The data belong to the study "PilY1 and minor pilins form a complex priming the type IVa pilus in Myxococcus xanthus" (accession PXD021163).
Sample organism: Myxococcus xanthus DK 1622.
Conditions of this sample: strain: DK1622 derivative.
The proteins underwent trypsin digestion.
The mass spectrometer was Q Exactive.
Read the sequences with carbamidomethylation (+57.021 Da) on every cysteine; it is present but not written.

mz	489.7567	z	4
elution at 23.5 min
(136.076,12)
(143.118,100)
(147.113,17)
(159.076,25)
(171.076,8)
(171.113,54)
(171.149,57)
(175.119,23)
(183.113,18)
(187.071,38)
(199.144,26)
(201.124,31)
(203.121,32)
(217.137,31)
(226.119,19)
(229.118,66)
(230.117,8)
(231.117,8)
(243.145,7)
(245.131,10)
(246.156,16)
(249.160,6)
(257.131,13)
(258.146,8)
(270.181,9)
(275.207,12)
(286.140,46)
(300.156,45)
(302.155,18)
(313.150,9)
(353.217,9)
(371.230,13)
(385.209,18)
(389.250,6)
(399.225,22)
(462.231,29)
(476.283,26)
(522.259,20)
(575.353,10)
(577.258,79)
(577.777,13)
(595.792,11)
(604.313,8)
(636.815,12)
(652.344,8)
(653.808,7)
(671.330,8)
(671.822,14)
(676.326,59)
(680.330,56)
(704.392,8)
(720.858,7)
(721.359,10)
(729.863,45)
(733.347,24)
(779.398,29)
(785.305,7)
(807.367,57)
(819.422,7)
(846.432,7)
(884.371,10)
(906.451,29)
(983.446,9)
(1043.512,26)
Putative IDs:
1. IDAVVVSTQHSDEVSNKK | 0.99
Mods: none
Formula: C82H138N24O31
Monoisotopic mass: 1954.9960 Da
Precursor error: +0.9 ppm
Share of listed intensity explained: 41%
Backbone bonds with an ion: 15 of 17
From protein: S-adenosylmethionine synthase (metK, Q1CY83)
Species: Myxococcus xanthus
Residues whose order the peaks leave open: I1-D2, T8-Q9
Fragment assignments: 147.113: y(1); 201.124: a(2); 229.118: b(2); 270.181: int. AVV; 275.207: y(2); 286.140: int. DAV; 300.156: b(3); 371.230: a(4); 385.209: int. DAVV; 389.250: y(3); 399.225: b(4); 476.283: y(4); 522.259: y(9)²⁺; 575.353: y(5); 577.777: y(10)-NH3²⁺; 636.815: y(11)²⁺; 671.330: y(12)-H2O²⁺; 671.822: y(12)-NH3²⁺; 680.330: y(12)²⁺; 704.392: y(6); 720.858: y(13)-H2O²⁺; 721.359: y(13)-H2O²⁺ M+1; 729.863: y(13)²⁺; 779.398: y(14)²⁺; 819.422: y(7); 906.451: y(8); 1043.512: y(9)
Further peaks fit a co-eluting peptide: GIMVDSEAR/2 at m/z 489.24, with 171.113: b(2); 175.119: y(1); 246.156: y(2); 302.155: b(3); 462.231: y(4); 577.258: y(5); 676.326: y(6); 807.367: y(7)